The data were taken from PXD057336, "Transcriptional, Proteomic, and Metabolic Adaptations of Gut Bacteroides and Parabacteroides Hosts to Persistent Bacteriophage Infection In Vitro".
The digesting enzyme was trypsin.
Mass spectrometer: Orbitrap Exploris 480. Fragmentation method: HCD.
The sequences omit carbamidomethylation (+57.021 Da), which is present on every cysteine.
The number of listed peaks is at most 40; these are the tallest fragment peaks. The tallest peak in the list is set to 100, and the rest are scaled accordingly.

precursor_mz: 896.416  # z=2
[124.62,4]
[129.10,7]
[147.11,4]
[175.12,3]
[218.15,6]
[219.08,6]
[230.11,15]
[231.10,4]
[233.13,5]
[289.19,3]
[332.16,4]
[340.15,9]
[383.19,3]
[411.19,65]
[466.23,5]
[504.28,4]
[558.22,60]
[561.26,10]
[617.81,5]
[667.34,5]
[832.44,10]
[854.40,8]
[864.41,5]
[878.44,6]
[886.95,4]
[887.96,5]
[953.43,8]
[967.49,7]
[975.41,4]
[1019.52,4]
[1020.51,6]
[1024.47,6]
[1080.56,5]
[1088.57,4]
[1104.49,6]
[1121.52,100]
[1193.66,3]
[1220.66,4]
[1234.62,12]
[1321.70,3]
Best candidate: [Gln->pyro-Glu]-QDIAM[Oxidation]LPAGNDYSQAAK
Est. probability: 99%
Molecular formula: C76H118N20O28S | Intensity explained: 74% | Precursor neutral mass: 1790.817 Da | Residues whose order the peaks leave open: Q1-I3, G9-D11, S13-Q14
Assignments:
y_1-H2O 129.10
y_1 147.11
y_2 218.15
internal-AM[Oxidation] 219.08
y_3 289.19
internal-IAM[Oxidation] 332.16
b_3 340.15
a_4 383.19
b_4 411.19
y_5 504.28
b_5 558.22
y_11++ 561.26
y_12++ 617.81
y_6 667.34
y_9 953.43
y_10 1024.47
y_11-NH3 1104.49
y_11 1121.52
y_12 1234.62